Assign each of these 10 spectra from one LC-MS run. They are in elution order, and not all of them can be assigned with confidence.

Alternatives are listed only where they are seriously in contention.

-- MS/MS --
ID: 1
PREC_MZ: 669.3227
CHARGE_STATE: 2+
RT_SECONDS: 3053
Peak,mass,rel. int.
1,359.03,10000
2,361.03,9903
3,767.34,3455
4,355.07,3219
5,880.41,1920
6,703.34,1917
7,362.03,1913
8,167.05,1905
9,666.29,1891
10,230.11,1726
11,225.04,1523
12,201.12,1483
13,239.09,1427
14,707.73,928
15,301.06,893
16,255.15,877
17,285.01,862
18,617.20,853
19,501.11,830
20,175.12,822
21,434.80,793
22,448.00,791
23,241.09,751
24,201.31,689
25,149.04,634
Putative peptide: EVTQLTSEM[Oxidation]QR
Confidence in the match: fairly high
Could also be: nothing close
Modified residues: oxidation on M9 | Error: +1.2 ppm
Labelled peaks: 767.34 -> y6 | 880.41 -> y7 | 703.34 -> y6-CH4SO | 666.29 -> y5 | 201.12 -> a2 | 175.12 -> y1

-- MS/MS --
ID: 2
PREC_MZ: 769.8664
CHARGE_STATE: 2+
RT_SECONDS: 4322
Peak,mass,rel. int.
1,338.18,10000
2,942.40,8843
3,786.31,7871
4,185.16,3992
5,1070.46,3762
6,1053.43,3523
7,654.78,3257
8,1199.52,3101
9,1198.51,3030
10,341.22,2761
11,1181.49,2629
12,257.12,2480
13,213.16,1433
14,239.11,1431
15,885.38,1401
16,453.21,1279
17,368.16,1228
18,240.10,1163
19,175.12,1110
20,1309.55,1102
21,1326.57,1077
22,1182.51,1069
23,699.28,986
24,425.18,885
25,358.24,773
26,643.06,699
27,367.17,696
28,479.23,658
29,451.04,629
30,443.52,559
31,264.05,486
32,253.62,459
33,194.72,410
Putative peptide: VIQQQGVSMDDYR
Confidence in the match: high
Could also be: nothing close
Modified residues: none | Error: -0.8 ppm | Organism: Bdellovibrio bacteriovorus
Labelled peaks: 338.18 -> y2 | 942.40 -> y8 | 786.31 -> y6 | 185.16 -> a2 | 1070.46 -> y9 | 1053.43 -> y9-NH3 | 654.78 -> y11-H2O(2+) | 1198.51 -> y10 | 341.22 -> b3 | 1181.49 -> y10-NH3 | 257.12 -> int(QQ) | 213.16 -> b2 | 885.38 -> y7 | 453.21 -> y3 | 175.12 -> y1 | 1309.55 -> y11-NH3 | 1326.57 -> y11 | 699.28 -> y5

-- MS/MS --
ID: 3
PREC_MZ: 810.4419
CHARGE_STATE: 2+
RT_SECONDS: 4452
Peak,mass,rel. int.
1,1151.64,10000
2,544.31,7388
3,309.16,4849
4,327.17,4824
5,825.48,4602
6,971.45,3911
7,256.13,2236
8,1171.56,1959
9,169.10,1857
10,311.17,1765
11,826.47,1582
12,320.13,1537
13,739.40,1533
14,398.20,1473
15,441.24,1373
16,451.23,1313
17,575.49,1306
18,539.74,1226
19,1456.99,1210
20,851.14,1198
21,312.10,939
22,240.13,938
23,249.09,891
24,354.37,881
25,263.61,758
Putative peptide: AAPASAPTGAPALPAAASK
Confidence in the match: fairly high
Could also be: nothing close
Modified residues: none | Error: +0.8 ppm | Organism: Bdellovibrio bacteriovorus
Labelled peaks: 1151.64 -> y13 | 544.31 -> y6 | 327.17 -> int(APAS) | 825.48 -> y9 | 256.13 -> int(PAS) | 169.10 -> int(AP) | 311.17 -> b4 | 739.40 -> y17(2+) | 398.20 -> b5 | 451.23 -> b6-H2O | 240.13 -> b3

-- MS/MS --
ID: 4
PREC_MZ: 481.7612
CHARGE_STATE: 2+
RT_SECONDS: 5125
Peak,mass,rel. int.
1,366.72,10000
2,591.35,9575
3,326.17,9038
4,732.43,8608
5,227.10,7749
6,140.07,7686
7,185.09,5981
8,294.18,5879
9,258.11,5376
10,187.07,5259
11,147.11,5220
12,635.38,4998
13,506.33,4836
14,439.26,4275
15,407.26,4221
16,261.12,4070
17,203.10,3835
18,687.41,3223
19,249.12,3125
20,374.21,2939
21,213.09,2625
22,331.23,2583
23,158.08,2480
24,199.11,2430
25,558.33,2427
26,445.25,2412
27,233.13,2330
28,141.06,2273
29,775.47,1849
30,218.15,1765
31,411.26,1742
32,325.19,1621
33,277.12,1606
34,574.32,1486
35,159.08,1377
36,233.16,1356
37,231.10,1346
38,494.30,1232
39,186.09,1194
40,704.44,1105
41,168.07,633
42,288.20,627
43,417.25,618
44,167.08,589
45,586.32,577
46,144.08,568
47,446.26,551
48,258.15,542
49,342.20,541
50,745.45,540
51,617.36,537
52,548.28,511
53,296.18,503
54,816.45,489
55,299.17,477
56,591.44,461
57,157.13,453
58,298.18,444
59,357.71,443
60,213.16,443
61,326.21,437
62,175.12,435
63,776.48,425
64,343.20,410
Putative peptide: ETPEVLFK
Confidence in the match: high
Could also be: nothing close
Modified residues: none | Error: -4.4 ppm | Organism: Bdellovibrio bacteriovorus
Labelled peaks: 366.72 -> y6(2+) | 326.17 -> int(PEV) | 732.43 -> y6 | 294.18 -> y2 | 147.11 -> y1 | 635.38 -> y5 | 506.33 -> y4 | 439.26 -> int(PEVL) | 407.26 -> y3 | 203.10 -> a2 | 213.09 -> b2-H2O | 231.10 -> b2 | 586.32 -> int(PEVLF) | 342.20 -> int(EVL) | 617.36 -> y5-H2O | 816.45 -> y7-NH3 | 357.71 -> y6-H2O(2+)
Apparently also in the isolation window: ADALPYLAK, charge 2, m/z 481.27; its peaks: 187.07 -> b2 | 218.15 -> y2 | 258.11 -> b3 | 331.23 -> y3 | 494.30 -> y4 | 591.35 -> y5 | 704.44 -> y6 | 775.47 -> y7

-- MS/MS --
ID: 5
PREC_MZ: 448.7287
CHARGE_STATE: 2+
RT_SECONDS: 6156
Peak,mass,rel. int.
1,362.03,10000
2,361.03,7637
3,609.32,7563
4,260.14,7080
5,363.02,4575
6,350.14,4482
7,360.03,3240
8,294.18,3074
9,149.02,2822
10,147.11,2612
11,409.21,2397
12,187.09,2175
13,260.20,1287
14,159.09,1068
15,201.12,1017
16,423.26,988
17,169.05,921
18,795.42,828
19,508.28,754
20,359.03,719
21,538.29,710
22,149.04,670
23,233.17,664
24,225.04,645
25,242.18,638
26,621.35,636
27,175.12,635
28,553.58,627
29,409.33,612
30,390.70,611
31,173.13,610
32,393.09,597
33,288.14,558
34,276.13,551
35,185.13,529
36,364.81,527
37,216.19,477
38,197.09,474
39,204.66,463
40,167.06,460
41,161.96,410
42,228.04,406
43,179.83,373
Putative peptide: TWADYLK
Confidence in the match: high
Could also be: nothing close
Modified residues: none | Error: -1.2 ppm | Organism: Bdellovibrio bacteriovorus
Labelled peaks: 609.32 -> y5 | 260.14 -> a2 | 350.14 -> int(ADY) | 147.11 -> y1 | 260.20 -> y2 | 159.09 -> imm(W) | 423.26 -> y3 | 795.42 -> y6 | 538.29 -> y4 | 242.18 -> y2-H2O | 288.14 -> b2

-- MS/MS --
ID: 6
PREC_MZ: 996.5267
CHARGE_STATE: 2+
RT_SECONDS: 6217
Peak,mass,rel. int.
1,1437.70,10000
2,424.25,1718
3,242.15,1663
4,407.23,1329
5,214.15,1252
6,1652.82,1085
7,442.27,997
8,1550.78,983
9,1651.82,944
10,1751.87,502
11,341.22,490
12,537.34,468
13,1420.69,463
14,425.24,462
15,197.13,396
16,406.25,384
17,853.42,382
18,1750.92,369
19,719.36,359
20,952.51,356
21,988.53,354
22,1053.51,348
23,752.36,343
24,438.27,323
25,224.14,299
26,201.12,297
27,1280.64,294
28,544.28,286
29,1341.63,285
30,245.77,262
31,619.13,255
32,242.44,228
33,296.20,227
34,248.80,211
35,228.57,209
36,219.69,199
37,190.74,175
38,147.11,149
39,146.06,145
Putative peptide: QIVTLPTGETVTYNAQTR
Confidence in the match: fairly high
Could also be: nothing close
Modified residues: none | Error: +3.3 ppm | Organism: Bdellovibrio bacteriovorus
Labelled peaks: 1437.70 -> y13 | 424.25 -> b4-H2O | 242.15 -> b2 | 214.15 -> a2 | 1652.82 -> y15 isotope | 442.27 -> b4 | 1550.78 -> y14 | 1651.82 -> y15 | 341.22 -> b3 | 537.34 -> b5-H2O | 1420.69 -> y13-NH3 | 425.24 -> b4-NH3 | 853.42 -> y7 | 1750.92 -> y16 | 719.36 -> y13(2+) | 752.36 -> y6 | 224.14 -> b2-H2O | 201.12 -> int(VT)

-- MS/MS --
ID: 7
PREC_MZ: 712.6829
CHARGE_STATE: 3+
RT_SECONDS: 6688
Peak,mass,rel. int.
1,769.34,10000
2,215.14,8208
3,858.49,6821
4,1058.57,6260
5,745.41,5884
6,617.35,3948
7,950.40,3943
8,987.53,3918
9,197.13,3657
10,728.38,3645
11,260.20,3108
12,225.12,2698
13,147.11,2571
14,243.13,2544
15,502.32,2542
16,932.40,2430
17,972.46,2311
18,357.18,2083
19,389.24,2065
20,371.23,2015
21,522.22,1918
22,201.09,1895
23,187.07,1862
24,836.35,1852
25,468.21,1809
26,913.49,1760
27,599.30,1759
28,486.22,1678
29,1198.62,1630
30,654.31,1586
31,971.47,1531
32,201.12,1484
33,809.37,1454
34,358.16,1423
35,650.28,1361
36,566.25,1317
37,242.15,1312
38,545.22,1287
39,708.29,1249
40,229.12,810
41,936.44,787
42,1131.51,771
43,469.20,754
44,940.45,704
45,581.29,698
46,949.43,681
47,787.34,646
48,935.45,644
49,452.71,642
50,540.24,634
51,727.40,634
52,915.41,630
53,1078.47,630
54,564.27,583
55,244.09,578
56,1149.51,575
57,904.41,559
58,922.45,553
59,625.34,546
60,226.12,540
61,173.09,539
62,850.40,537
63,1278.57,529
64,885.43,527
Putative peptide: ELGEKDDYQAELQDLEIK
Confidence in the match: high
Could also be: nothing close
Modified residues: none | Error: -0.1 ppm | Organism: Bdellovibrio bacteriovorus
Labelled peaks: 769.34 -> b7-H2O | 215.14 -> a2 | 858.49 -> y7 | 1058.57 -> y9 | 745.41 -> y6 | 617.35 -> y5 | 950.40 -> b8 | 987.53 -> y8 | 728.38 -> y6-NH3 | 260.20 -> y2 | 225.12 -> b2-H2O | 147.11 -> y1 | 243.13 -> b2 | 502.32 -> y4 | 932.40 -> b8-H2O | 357.18 -> int(LQD) | 389.24 -> y3 | 371.23 -> y3-H2O | 522.22 -> int(KDDY) | 201.09 -> int(AE) | 187.07 -> int(GE) | 486.22 -> int(ELQD) | 654.31 -> b6-H2O | 201.12 -> int(DL-CO) | 809.37 -> b14-NH3(2+) | 566.25 -> b10-H2O(2+) | 242.15 -> int(LQ) | 229.12 -> int(DL) | 1131.51 -> b10-H2O | 787.34 -> b7 | 727.40 -> y6-H2O | 1078.47 -> b9 | 244.09 -> int(QD) | 1149.51 -> b10 | 173.09 -> int(AE-CO) | 1278.57 -> b11

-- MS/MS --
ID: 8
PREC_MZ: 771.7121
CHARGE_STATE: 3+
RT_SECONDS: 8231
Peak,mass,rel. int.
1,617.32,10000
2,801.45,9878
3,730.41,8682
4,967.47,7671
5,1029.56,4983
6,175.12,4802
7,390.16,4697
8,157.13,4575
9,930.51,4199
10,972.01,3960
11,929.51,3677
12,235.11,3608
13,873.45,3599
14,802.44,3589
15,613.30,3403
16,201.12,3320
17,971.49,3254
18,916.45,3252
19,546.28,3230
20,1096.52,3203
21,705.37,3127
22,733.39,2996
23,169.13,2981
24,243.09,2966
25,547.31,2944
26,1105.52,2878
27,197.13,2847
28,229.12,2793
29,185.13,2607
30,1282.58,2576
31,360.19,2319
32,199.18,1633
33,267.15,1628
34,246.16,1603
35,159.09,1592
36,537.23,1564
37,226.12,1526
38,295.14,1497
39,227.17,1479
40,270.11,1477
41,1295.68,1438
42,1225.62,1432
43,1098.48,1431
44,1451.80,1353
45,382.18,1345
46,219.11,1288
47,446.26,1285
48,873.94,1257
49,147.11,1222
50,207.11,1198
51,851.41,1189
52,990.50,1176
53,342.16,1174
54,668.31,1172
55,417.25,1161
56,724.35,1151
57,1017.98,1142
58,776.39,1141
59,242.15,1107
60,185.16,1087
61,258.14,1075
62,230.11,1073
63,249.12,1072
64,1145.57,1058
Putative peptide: IPSLFM[Oxidation]FDIQDEQWTGLEK
Confidence in the match: fairly high
Could also be: nothing close
Modified residues: oxidation on M6 | Error: +4.7 ppm | Organism: Bdellovibrio bacteriovorus
Labelled peaks: 967.47 -> b8 | 705.37 -> b6 | 733.39 -> y6 | 547.31 -> y5 | 1105.52 -> y9 | 159.09 -> imm(W) | 446.26 -> y4 | 147.11 -> y1 | 990.50 -> y8 | 258.14 -> y2-H2O
Apparently also in the isolation window: AIYFHSTFEADTQAIAELER, charge 3, m/z 771.38; its peaks: 175.12 -> y1 | 185.13 -> b2 | 417.25 -> y3 | 617.32 -> y5 | 730.41 -> y6 | 801.45 -> y7 | 929.51 -> y8 | 1096.52 -> b9 | 1282.58 -> b11

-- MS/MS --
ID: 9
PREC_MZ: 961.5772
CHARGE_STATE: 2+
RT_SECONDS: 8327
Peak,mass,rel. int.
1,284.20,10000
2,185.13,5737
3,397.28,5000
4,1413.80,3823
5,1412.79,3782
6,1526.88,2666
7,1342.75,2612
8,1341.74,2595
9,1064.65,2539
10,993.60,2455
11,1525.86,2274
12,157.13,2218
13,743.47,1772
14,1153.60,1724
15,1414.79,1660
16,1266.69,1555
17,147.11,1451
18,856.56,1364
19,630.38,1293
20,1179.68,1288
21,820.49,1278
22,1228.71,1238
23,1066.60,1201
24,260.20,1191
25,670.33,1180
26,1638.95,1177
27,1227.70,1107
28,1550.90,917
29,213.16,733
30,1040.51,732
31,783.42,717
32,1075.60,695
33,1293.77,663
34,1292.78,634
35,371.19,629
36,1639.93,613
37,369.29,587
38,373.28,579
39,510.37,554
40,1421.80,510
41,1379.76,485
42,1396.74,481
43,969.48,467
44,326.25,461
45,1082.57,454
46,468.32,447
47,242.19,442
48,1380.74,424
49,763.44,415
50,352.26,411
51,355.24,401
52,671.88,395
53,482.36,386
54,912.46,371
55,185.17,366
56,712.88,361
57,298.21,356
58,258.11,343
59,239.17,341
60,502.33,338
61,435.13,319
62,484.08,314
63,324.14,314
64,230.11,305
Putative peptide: AIVILANYAHLLQEILK
Confidence in the match: high
Could also be: nothing close
Modified residues: none | Error: -0.1 ppm | Organism: Bdellovibrio bacteriovorus
Labelled peaks: 284.20 -> b3 | 185.13 -> b2 | 397.28 -> b4 | 1413.80 -> y12 isotope | 1412.79 -> y12 | 1526.88 -> y13 isotope | 1342.75 -> y11 isotope | 1341.74 -> y11 | 1064.65 -> y9 | 993.60 -> y8 | 1525.86 -> y13 | 157.13 -> a2 | 743.47 -> y6 | 147.11 -> y1 | 856.56 -> y7 | 630.38 -> y5 | 1179.68 -> b11 | 1228.71 -> y10 isotope | 1066.60 -> b10 | 260.20 -> y2 | 1638.95 -> y14 | 1227.70 -> y10 | 213.16 -> int(IV) | 1292.78 -> b12 | 371.19 -> int(LQE) | 369.29 -> a4 | 373.28 -> y3 | 510.37 -> b5 | 326.25 -> int(IVI) | 242.19 -> y2-H2O | 763.44 -> y13(2+) | 185.17 -> int(IV-CO) | 298.21 -> int(ILA) | 258.11 -> int(QE) | 502.33 -> y4 | 230.11 -> int(QE-CO)

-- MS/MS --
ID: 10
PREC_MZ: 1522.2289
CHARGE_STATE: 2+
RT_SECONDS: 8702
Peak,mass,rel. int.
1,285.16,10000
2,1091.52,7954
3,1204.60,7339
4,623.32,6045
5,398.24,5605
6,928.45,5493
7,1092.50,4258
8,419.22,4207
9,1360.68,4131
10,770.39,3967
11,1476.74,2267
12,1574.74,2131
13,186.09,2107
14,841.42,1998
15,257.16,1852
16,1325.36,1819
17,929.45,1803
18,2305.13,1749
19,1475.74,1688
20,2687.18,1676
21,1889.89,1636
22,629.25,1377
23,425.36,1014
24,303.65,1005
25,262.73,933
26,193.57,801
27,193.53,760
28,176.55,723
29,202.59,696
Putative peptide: NAVIIDNDADLDEAVDGVLYSAFGFSGQK
Confidence in the match: low
Could also be: NAVIIDNDADLDEAVDGVIYSAFGFSGQK (low)
Labelled peaks (top candidate): 285.16 -> b3 | 1091.52 -> y10 | 1204.60 -> y11 | 623.32 -> y6 | 398.24 -> b4 | 928.45 -> y9 | 419.22 -> y4 | 1360.68 -> y13 | 770.39 -> y7 | 1476.74 -> y14 isotope | 186.09 -> b2 | 841.42 -> y8 | 257.16 -> a3 | 1475.74 -> y14 | 1889.89 -> y18

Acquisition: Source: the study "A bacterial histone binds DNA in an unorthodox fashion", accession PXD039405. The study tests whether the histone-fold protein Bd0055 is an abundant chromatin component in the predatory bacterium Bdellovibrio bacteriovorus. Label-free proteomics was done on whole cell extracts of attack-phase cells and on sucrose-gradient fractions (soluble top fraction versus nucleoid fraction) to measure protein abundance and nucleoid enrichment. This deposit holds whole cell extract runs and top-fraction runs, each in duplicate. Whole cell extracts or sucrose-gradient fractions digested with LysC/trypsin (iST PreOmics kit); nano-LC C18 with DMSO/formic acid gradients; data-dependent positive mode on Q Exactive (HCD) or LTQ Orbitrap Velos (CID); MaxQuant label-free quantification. The sample: organism: Bdellovibrio bacteriovorus; material: cells; extract: whole cell extract; method: Q Exactive, HCD, 120 min gradient. enzyme=trypsin. Precursor fragmentation: HCD.